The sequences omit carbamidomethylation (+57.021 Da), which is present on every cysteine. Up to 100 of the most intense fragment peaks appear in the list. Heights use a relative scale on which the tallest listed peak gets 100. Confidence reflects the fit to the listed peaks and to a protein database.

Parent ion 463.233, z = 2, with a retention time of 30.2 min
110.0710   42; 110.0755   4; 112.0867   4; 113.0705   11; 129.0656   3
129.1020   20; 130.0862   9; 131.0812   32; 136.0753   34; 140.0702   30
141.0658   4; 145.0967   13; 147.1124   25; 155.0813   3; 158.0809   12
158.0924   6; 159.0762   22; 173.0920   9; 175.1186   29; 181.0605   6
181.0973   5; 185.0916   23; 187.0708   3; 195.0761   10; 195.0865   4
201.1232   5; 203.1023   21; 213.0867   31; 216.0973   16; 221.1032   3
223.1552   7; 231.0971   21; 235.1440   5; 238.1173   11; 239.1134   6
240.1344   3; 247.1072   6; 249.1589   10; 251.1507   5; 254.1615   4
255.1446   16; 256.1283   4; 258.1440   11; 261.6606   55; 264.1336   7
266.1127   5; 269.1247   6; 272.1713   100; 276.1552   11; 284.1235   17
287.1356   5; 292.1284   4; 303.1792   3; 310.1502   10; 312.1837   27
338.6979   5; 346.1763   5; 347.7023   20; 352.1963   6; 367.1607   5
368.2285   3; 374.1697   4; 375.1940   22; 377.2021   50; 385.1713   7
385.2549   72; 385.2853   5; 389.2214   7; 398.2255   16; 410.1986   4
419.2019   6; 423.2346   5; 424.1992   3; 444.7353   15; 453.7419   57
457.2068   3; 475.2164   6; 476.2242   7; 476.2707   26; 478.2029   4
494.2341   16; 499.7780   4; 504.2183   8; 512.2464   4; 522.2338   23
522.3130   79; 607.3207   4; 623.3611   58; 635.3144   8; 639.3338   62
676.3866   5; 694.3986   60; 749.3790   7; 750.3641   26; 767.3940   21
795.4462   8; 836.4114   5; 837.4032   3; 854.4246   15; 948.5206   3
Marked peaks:
- y5, 639.3338
- y3, 377.2021
- imm. Y, 136.0753
- a2, 131.0812
- y4, 476.2707
- y6-NH3, 750.3641
- y1, 147.1124
- b2, 159.0762
- y6-H2O(2+), 375.1940
- y6, 767.3940
- y1-H2O, 129.1020
- y7, 854.4246
- y2, 276.1552
- y2-H2O, 258.1440
- y1-NH3, 130.0862
- y6-H2O, 749.3790
- b3-H2O, 269.1247
- y7-NH3(2+), 419.2019
- b3, 287.1356
- y7-H2O, 836.4114
- b2-H2O, 141.0658
- y7-NH3, 837.4032
Best candidate: ASQYVTEK (confidence 0.99)
Formula: C40H64N10O15
Monoisotopic mass: 924.4553 Da
Bond coverage: 7 of 7
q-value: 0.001
Neutral mass: 924.451 Da

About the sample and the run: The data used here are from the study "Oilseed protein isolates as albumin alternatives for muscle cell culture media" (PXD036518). The peptides come from proteins digested with trypsin. For these measurements the instrument was Orbitrap Exploris 480 and fragmentation was done by HCD.